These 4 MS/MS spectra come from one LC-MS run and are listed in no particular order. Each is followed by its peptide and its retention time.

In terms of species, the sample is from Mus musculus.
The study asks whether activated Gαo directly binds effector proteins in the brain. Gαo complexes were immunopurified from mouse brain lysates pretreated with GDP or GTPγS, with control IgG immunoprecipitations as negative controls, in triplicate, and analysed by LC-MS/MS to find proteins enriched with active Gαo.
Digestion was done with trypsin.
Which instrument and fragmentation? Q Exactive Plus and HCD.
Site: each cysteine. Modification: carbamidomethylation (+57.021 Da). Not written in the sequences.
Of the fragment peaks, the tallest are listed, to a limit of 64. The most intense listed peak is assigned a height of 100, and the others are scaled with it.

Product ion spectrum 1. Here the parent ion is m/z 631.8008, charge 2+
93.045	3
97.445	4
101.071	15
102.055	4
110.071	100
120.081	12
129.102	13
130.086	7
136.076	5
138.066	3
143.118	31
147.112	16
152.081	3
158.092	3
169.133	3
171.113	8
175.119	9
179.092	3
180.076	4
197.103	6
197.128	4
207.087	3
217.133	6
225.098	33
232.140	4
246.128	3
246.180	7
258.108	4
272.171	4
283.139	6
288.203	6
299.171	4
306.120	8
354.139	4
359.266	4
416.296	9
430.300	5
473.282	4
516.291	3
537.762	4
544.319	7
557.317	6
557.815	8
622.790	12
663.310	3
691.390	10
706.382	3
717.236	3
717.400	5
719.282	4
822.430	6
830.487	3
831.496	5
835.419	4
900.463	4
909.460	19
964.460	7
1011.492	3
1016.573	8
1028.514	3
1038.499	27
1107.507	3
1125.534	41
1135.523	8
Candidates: {"HSESMFALQGR": "99%"}
Peak annotations:
  101.071 Q immonium
  102.055 E immonium
  110.071 H immonium
  120.081 F immonium
  158.092 y1-NH3
  175.119 y1
  197.103 a2
  207.087 b2-H2O
  225.098 b2
  232.140 y2
  299.171 internal LQG
  354.139 b3
  473.282 y4
  544.319 y5
  622.790 precursor-H2O 2+
  691.390 y6
  719.282 b6
  822.430 y7
  909.460 y8
  1038.499 y9
  1125.534 y10
RT: 74.0 min

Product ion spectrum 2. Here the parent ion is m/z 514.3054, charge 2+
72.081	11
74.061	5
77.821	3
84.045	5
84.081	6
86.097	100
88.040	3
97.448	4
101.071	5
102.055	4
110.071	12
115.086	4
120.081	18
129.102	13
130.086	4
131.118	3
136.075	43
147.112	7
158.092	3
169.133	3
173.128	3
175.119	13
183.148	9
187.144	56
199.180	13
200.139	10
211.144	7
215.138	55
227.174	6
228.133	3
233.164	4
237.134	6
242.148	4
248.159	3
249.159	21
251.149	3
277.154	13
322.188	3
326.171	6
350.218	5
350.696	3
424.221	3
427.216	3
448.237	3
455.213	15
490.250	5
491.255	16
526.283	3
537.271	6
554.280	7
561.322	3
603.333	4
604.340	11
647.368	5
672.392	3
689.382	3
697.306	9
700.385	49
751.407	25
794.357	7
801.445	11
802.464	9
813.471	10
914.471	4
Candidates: {"TLIPLDEVK": "99%"}
Peak annotations:
  72.081 V immonium
  74.061 a1
  84.045 E-H2O immonium
  84.081 K-NH3 immonium
  86.097 L/I immonium
  88.040 D immonium
  102.055 E immonium
  129.102 y1-H2O
  130.086 y1-NH3
  147.112 y1
  183.148 internal IP-CO
  187.144 a2
  199.180 internal LI-CO
  211.144 internal IP
  215.138 b2
  227.174 internal LI
  326.171 internal PLD
  350.696 y6 2+
  455.213 internal PLDE
  490.250 y4
  554.280 internal PLDEV
  603.333 y5
  700.385 y6
  813.471 y7
RT: 103.7 min

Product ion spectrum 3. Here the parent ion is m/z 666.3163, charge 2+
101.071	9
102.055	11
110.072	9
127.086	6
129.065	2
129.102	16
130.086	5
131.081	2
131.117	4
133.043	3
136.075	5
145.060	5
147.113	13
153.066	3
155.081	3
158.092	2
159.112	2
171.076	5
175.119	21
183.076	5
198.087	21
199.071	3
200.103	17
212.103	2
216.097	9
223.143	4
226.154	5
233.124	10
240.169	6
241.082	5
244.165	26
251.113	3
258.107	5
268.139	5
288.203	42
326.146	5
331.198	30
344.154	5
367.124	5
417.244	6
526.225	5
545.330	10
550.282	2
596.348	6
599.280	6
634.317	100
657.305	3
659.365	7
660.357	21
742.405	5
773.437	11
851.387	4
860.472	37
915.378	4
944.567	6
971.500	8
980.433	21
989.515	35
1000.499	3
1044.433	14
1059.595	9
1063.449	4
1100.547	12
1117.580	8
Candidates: {"(pyro)-QREEM(ox)LEEIR": "99%"}
Peak annotations:
  101.071 Q immonium
  102.055 E immonium
  158.092 y1-NH3
  175.119 y1
  251.113 b2-NH3
  268.139 b2
  288.203 y2
  417.244 y3
  526.225 b4
  634.317 precursor-CH4SO 2+
  657.305 precursor-H2O 2+
  659.365 y5
  742.405 y6-CH4SO
  851.387 b7-CH4SO
  915.378 b7
  980.433 b8-CH4SO
  1000.499 y8-CH4SO
  1044.433 b8
Further peaks fit a co-eluting peptide: GSAQESLDTISPK (2+, m/z 666.83): b2 145.060, y1 147.113, b3 216.097, y2 244.165, y3 331.198, b4 344.154, y5 545.330, y6 660.357, y7 773.437, y8 860.472, y9 989.515
RT: 67.4 min

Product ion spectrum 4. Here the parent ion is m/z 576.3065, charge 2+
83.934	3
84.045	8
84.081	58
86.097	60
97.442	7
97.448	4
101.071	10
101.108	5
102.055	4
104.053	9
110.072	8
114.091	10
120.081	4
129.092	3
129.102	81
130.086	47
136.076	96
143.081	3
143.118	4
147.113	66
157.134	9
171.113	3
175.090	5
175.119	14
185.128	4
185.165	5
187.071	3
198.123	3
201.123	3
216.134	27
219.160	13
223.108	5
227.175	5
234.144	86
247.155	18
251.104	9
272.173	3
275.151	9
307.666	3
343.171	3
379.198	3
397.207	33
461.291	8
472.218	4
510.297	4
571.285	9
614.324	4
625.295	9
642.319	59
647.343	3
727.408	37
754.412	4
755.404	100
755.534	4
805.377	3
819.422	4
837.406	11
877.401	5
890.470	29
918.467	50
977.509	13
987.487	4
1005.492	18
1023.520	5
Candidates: {"ADREVAIYSK": "99%"}
Peak annotations:
  84.045 E-H2O immonium
  84.081 K-NH3 immonium
  86.097 L/I immonium
  101.108 K immonium
  102.055 E immonium
  129.102 y1-H2O
  130.086 y1-NH3
  136.076 Y immonium
  143.118 internal VA-CO
  147.113 y1
  157.134 internal AI-CO
  171.113 internal VA
  185.128 internal AI
  187.071 b2
  216.134 y2-H2O
  223.108 internal YS-CO
  234.144 y2
  251.104 internal YS
  343.171 b3
  379.198 y3-H2O
  397.207 y3
  472.218 b4
  510.297 y4
  571.285 b5
  614.324 a6
  625.295 b6-NH3
  642.319 b6
  727.408 a7
  755.404 b7
  890.470 a8
  918.467 b8
  977.509 a9
  987.487 b9-H2O
  1005.492 b9
RT: 42.9 min